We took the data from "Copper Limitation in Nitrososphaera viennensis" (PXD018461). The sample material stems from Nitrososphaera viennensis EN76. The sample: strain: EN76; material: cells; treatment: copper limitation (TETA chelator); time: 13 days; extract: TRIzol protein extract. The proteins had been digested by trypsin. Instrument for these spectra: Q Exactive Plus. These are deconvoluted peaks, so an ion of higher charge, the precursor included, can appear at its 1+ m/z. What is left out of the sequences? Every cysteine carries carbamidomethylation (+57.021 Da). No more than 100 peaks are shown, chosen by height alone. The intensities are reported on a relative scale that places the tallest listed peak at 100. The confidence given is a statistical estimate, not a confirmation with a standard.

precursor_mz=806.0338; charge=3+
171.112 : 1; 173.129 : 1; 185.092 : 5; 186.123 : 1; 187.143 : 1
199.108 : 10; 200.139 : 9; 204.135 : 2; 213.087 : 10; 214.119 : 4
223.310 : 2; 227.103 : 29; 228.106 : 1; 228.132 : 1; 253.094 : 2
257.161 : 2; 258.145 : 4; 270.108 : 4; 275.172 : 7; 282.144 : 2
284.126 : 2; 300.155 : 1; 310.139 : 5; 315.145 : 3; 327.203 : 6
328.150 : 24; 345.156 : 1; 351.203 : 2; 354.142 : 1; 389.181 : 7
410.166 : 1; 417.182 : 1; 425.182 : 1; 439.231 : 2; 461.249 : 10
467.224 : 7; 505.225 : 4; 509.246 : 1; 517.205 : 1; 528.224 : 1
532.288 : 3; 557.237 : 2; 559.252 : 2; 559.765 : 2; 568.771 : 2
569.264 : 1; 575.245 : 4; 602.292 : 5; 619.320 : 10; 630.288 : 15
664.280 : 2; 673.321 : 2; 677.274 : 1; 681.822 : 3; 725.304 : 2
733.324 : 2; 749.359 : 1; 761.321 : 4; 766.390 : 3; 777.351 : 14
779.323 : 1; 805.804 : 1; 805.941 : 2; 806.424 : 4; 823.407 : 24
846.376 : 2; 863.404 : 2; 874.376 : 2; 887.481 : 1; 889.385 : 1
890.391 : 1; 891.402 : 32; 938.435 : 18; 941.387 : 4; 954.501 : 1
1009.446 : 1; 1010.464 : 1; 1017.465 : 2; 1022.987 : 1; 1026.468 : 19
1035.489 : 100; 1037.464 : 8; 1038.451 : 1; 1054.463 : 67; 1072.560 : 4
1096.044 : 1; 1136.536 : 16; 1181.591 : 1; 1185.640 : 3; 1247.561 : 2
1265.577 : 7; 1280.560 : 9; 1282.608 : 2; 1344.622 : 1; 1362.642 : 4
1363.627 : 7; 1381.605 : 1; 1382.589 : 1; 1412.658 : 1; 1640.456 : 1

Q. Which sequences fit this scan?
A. LTDHYFNYPETPDGFSAWQK, probability 0.99

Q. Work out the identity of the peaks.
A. 171.112 = int. TP-CO | 185.092 = int. PD-CO | 187.143 = a2 | 199.108 = int. TP | 213.087 = int. PD | 227.103 = int. PE | 228.106 = int. PE iso1 | 253.094 = int. DH | 257.161 = y2-H2O | 258.145 = y2-NH3 | 270.108 = int. PDG | 275.172 = y2 | 310.139 = int. PET-H2O | 315.145 = int. WQ | 328.150 = int. PET | 345.156 = int. SAW | 354.142 = int. TDH | 389.181 = b6(2+) | 425.182 = int. YFN | 439.231 = a4 | 461.249 = y3 | 467.224 = b4 | 509.246 = y9-H2O(2+) | 517.205 = int. TDHY | 532.288 = y4 | 559.765 = y10-H2O(2+) | 568.771 = y10(2+) | 575.245 = int. PDGFSA | 602.292 = y5-NH3 | 619.320 = y5 | 630.288 = b5 | 681.822 = y12(2+) | 749.359 = y6-NH3 | 766.390 = y6 | 777.351 = b6 | 823.407 = y7 | 863.404 = a7 | 874.376 = b7-NH3 | 890.391 = b15-H2O(2+) | 891.402 = b7 | 938.435 = y8 | 1026.468 = a8 | 1035.489 = y9 | 1054.463 = b8 | 1136.536 = y10 | 1247.561 = y11-H2O | 1265.577 = y11 | 1280.560 = b10 | 1344.622 = y12-H2O | 1362.642 = y12 | 1381.605 = b11

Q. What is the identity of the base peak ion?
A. m/z: 1035.489 | Ion: y9 | Description: the last 9 residues (PDGFSAWQK), charge 1+

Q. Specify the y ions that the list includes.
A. y2, y3, y4, y5, y6, y7, y8, y9, y10, y11 and y12.